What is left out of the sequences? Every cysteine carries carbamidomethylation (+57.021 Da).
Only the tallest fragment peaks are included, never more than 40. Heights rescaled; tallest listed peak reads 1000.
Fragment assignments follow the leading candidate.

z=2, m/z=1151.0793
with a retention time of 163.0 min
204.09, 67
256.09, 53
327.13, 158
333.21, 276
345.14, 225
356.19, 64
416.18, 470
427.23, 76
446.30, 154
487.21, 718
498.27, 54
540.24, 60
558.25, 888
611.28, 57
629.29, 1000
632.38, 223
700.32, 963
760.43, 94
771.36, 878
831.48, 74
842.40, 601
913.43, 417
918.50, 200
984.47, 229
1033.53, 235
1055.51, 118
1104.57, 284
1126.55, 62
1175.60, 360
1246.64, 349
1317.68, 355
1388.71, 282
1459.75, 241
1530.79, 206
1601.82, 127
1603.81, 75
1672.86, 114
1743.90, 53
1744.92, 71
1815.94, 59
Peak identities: y3 +SVK 333.21; y4 +L 446.30; y5 +W 632.38; y6 +Q 760.43; y7 +A 831.48; y8 +S 918.50; y9 +D 1033.53; y10 +A 1104.57; y11 +A 1175.60; y12 +A 1246.64; y13 +A 1317.68; y14 +A 1388.71; y15 +A 1459.75; y16 +A 1530.79; y17 +A 1601.82; y18 +A 1672.86; y19 +A 1743.90; b4 345.14; b5 +A 416.18; b6 +A 487.21; b7 +A 558.25; b8 +A 629.29; b9 +A 700.32; b10 +A 771.36; b11 +A 842.40; b12 +A 913.43; b13 +A 984.47; b14 +A 1055.51; b15 +A 1126.55; b3-H2O 256.09; b4-H2O 327.13; b7-H2O 540.24; b8-H2O 611.28; y19 M+1 1744.92
Top candidate: [Acetyl]-GSSAAAAAAAAAAAAAADSAQWLSVK (firm, 99%)
Mods: acetylation on the N-terminus
Formula: C98H157N29O35
Calculated mass: 2300.1397 Da
Precursor mass error: +1.9 ppm
Explained intensity: 96%
Backbone bonds with an ion: 20 of 25
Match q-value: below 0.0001
Protein's organism: Mus musculus
Measured neutral mass: 2300.144 Da
Stretches of unproven order: G1-A4, S24-K26

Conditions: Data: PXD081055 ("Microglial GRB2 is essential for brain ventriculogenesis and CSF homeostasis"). Sample: Mus musculus. The enzyme used for digestion was trypsin. Spectra were acquired by HCD fragmentation; the instrument was Q Exactive Plus.